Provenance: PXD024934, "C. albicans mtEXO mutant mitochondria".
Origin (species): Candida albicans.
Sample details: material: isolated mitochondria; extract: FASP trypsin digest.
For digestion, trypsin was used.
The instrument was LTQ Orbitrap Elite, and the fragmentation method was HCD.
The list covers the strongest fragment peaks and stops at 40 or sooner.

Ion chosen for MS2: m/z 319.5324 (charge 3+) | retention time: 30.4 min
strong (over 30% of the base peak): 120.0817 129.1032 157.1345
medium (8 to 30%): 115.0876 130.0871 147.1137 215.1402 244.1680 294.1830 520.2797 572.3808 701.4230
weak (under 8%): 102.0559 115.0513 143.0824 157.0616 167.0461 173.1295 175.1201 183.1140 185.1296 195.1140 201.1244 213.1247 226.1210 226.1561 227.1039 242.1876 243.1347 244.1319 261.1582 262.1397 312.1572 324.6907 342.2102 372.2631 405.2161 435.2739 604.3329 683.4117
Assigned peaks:
102.06	immonium E
115.09	a2+
129.10	y1-H2O+
130.09	y1-NH3+
143.08	b2+
147.11	y1+
226.16	y2-H2O+
244.17	y2+
342.21	y6-H2O++
372.26	y3+
572.38	y5+
683.41	y6-H2O+
701.42	y6+
Best candidate: AAIESLKPK
How sure: near certain
Alternatives: none in contention
Formula: C43H77N11O13 | Calculated monoisotopic mass: 955.5702 Da | Mass error: +5.4 ppm | Backbone bonds with an ion: 6 of 8 | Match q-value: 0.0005 | Protein match: malate dehydrogenase (oxaloacetate-decarboxylating) (MAE1, Q5A4M2) | Observed mass: 955.575 Da | Order not shown by the fragments: S5-L6